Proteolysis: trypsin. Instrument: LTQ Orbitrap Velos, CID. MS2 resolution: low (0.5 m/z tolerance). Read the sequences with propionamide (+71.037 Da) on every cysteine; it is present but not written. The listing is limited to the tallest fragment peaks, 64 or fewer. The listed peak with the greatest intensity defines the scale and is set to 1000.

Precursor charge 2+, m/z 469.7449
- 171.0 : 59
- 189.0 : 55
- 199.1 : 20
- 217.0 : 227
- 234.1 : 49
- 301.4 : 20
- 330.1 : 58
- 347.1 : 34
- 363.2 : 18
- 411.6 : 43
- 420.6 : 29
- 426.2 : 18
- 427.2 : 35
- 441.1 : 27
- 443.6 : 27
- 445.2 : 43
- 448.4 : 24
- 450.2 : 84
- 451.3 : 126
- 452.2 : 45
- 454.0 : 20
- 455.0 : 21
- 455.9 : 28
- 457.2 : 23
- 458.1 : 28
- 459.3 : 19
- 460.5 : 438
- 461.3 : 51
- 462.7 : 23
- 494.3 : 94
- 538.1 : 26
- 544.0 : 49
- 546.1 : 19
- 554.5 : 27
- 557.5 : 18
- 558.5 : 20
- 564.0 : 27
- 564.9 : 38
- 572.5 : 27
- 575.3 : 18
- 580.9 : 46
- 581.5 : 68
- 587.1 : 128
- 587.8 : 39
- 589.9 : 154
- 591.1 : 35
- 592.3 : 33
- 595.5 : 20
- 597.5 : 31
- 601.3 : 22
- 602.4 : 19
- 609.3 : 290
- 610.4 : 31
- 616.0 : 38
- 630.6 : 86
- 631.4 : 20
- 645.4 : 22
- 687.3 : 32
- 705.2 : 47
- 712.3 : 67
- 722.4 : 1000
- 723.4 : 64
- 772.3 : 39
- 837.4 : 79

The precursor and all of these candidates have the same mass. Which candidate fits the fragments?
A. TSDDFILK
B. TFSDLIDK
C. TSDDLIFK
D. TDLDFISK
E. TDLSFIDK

Selected: D, TDLDFISK.

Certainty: very high
Explained peaks: y2 234.1, y3 347.1, y4 494.3, y5 609.3, y6 722.4, y7 837.4, b2 217.0, b4 445.2, b6 705.2, b2-H2O 199.1, b4-H2O 427.2, b6-H2O 687.3, a2 189.0, prec-H2O++ 460.5, y5 iso1 610.4, y6 iso1 723.4